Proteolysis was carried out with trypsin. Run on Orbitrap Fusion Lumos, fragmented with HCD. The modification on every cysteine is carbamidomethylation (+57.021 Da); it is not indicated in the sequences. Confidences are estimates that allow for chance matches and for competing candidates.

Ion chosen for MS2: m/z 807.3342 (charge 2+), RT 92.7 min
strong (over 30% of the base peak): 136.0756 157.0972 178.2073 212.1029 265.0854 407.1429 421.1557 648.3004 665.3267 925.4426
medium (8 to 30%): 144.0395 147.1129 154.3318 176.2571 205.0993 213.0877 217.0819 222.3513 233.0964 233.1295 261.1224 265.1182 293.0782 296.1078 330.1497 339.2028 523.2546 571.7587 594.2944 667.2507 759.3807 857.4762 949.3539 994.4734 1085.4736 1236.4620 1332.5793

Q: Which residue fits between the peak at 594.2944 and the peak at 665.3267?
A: The residue mass of alanine (A) is 71.0371, which matches the gap of 71.0323.

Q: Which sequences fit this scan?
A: NPDPVAAPYCYTMD (prob. 0.99)

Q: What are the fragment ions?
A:
y2 265.0854
y7 949.3539
b2 212.1029
b5 523.2546
b6 594.2944
b7 665.3267
b9 925.4426
b10 1085.4736
b7-NH3 648.3004
int(TM-CO) 205.0993
int(PD) 213.0877
int(TM) 233.0964
int(PY-CO) 233.1295
int(PY) 261.1224
int(YT) 265.1182
int(PVAA) 339.2028
int(PYC) 421.1557
immonium Y 136.0756

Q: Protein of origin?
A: Apolipoprotein(a) (LPA, P14417), residues 101 to 114; number of other genes with the same peptide: 2.

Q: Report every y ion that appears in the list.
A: y2 and y7.

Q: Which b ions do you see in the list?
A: b2, b5, b6, b7, b9 and b10.

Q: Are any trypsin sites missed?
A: No site was missed.